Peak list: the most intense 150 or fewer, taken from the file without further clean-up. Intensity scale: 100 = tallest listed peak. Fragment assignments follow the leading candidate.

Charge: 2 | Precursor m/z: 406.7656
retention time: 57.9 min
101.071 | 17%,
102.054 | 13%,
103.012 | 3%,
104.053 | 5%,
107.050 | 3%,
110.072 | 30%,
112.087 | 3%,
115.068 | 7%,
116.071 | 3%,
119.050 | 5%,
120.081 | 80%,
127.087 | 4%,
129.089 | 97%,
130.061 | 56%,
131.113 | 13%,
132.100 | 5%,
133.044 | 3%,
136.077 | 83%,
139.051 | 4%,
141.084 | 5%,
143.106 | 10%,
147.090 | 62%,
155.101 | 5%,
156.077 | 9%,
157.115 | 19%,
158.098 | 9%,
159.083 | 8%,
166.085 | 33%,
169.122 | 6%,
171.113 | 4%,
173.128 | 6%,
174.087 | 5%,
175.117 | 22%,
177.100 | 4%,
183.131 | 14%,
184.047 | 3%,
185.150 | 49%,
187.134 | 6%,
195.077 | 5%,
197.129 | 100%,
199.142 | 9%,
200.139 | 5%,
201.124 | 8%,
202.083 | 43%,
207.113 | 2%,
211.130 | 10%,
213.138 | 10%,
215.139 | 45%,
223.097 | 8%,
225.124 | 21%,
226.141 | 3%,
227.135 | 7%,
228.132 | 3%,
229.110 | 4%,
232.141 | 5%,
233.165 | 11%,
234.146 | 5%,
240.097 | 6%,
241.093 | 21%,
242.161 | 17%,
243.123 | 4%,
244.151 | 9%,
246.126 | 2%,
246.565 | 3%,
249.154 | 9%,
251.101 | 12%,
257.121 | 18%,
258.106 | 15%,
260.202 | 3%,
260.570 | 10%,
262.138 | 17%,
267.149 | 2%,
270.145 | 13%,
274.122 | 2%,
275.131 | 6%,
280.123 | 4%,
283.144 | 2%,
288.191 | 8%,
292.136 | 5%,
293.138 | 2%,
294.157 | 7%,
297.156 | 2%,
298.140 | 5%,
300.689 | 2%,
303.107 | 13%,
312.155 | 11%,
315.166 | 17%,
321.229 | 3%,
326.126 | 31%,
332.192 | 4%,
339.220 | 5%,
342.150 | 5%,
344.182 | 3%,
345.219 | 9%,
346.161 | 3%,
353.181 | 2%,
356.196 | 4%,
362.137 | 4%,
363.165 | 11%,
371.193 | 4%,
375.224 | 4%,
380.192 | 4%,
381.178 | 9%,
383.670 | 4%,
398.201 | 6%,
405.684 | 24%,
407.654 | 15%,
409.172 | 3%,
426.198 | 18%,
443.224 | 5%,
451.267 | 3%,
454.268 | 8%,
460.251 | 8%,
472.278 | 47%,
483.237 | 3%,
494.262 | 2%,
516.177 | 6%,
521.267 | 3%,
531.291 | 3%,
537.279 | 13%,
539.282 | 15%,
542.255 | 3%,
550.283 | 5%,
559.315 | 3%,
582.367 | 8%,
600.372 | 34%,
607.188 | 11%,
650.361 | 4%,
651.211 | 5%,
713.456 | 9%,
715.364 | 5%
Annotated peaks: 262.138 is y2 +DK, 375.224 is y3 +I, 472.278 is y4 +P, 600.372 is y5 +K, 300.689 is y5^2, 713.456 is y6 +I, 454.268 is y4-H2O, 228.132 is y4-NH3^2, 582.367 is y5-H2O
Suggested sequence: VIKPIDK (more likely than not)

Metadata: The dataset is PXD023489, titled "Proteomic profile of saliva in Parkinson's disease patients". The origin of the sample is Homo sapiens. The sample: material: saliva. The protease used was trypsin. The instrument used was Q Exactive.